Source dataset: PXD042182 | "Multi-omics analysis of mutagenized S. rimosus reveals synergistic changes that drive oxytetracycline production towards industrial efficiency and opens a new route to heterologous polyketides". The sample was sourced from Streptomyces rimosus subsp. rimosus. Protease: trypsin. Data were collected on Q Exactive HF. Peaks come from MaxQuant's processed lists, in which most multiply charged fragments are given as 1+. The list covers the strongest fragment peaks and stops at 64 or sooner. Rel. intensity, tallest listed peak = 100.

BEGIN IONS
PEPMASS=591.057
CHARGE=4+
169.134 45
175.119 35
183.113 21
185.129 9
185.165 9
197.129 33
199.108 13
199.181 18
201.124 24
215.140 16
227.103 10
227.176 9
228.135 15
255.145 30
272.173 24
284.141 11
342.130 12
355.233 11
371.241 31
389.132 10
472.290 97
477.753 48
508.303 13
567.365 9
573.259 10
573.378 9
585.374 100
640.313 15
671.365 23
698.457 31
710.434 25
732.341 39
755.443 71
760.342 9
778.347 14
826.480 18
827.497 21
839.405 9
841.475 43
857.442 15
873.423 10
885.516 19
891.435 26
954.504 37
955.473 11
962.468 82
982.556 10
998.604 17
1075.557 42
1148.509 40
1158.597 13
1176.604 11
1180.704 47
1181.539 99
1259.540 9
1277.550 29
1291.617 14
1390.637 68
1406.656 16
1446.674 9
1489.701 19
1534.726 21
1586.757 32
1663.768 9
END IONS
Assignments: y1 175.119 | y2 272.173 | y3 371.241 | y4 472.290 | y5 585.374 | y6 698.457 | y7 827.497 | b7 778.347 | b8 891.435 | b9 962.468 | b10 1075.557 | b11 1176.604 | b12 1291.617 | b13 1406.656 | b14²⁺ 732.341 | b15 1534.726 | b16 1663.768 | y2-NH3 255.145 | y4-NH3²⁺ 228.135 | y5-H2O 567.365 | b7-H2O 760.342 | b8-H2O 873.423 | b11-H2O 1158.597 | int. VP-CO 169.134 | int. TV-H2O 183.113 | int. IA 185.129 | int. VP 197.129 | int. IL-CO 199.181 | int. TV 201.124 | int. TI 215.140 | int. IL 227.176 | int. TDDG 389.132
Candidates: {"TAHTEHTIAITDDGAEILTVPR": "very strong"}
Elemental formula: C101H165N29O36
Theoretical neutral mass: 2360.1972 Da
Matched intensity: 52%
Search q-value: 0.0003
Protein: Methionine aminopeptidase (map1, A0ABY3YWT7)
Precursor neutral mass: 2360.199 Da